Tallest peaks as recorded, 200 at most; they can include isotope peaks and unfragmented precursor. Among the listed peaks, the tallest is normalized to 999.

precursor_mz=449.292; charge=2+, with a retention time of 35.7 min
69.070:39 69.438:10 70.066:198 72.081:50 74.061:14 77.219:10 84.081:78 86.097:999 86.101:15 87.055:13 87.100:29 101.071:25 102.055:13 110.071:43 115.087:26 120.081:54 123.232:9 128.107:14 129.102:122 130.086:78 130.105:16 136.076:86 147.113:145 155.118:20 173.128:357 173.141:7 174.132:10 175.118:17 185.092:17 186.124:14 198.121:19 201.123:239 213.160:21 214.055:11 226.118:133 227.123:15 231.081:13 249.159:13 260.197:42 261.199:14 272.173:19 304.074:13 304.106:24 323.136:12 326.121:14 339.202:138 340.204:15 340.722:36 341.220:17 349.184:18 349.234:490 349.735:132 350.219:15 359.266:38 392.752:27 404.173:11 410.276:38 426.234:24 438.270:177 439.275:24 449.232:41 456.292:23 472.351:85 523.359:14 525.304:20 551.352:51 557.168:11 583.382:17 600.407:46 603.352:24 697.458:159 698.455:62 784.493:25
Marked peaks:
86.10	imm(L/I)
349.23	y6^2
173.13	a2
201.12	b2
70.07	imm(P)
438.27	PQIV internal
697.46	y6
147.11	y1
339.20	PQI internal
226.12	PQ internal
349.74	y6^2 13C
129.10	y1-H2O
472.35	y4
84.08	imm(K-NH3)
130.09	y1-NH3
698.46	y6 13C
551.35	PQIVI internal
72.08	imm(V)
600.41	y5
260.20	y2
359.27	y3
340.72	y6-NH3^2
87.10	imm(L/I) 13C
392.75	y7^2
101.07	imm(Q)
784.49	y7
439.28	PQIV internal 13C
426.23	b4
213.16	IV internal
198.12	PQ-CO internal
341.22	QIV internal
185.09	SP internal
583.38	y5-NH3
130.11	y1-H2O 13C
227.12	PQ internal 13C
340.20	PQI internal 13C
261.20	y2 13C
174.13	a2 13C
First choice: ISPQIVIK (0.99)
Formula: C42H76N10O11; Theoretical neutral mass: 896.5695 Da; Bond coverage: 7 of 7; Observed mass: 896.569 Da

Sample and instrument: Material from Maribacter sp. MAR_2009_72 was analysed. Cells pelleted, bead-beating lysis, short SDS-PAGE run, in-gel trypsin digestion, C18 desalting; EASY-nLC 1200 with self-packed C18 column, 85 min gradient, Q Exactive HF data-dependent top 15 acquisition, label-free quantification. Recorded for this sample: strain: MAR_2009_72 (DSM 29384); material: cells; medium: HaHa_100V with 0.3 g/L casamino acids; treatment: galactose; dose: 2 g/L; time: harvest at OD600 0.25. Enzymatic digestion was performed using trypsin. Fragmentation by HCD; spectra measured on Q Exactive HF.